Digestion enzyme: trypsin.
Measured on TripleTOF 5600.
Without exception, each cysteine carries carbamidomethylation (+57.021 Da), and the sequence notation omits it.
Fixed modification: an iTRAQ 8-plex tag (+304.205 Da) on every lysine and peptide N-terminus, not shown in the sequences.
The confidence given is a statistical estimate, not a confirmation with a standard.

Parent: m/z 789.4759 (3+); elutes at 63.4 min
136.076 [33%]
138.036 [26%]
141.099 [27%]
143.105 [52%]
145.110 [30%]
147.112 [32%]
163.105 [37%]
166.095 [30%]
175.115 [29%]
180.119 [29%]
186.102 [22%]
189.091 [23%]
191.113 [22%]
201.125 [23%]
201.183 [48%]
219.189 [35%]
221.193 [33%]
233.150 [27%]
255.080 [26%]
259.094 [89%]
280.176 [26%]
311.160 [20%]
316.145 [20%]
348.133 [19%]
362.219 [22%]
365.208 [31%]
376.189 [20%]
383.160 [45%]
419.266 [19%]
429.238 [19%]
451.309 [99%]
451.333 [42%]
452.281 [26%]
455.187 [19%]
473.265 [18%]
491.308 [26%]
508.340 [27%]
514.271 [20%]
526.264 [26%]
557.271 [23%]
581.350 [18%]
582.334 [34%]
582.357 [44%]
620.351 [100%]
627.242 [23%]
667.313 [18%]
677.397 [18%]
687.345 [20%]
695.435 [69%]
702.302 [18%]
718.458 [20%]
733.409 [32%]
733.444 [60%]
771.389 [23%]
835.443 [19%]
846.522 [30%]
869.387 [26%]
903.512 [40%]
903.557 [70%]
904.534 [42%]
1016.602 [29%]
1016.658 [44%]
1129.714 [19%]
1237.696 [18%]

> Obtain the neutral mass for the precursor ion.
Take the m/z, subtract 1.00728, multiply what remains by 3, and you get 2365.406 Da.

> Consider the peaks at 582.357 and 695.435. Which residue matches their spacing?
A residue mass of 113.084, that of leucine or isoleucine (L/I), matches the observed gap of 113.078.

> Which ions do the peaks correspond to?
451.309: y1, 582.357: y2, 695.435: y3, 1237.696: y8, 491.308: b2, 620.351: b3, 733.444: b4, 846.522: b5, 903.557: b6, 1129.714: b8

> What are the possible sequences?
SVELIGIISDLQVLMK (99%)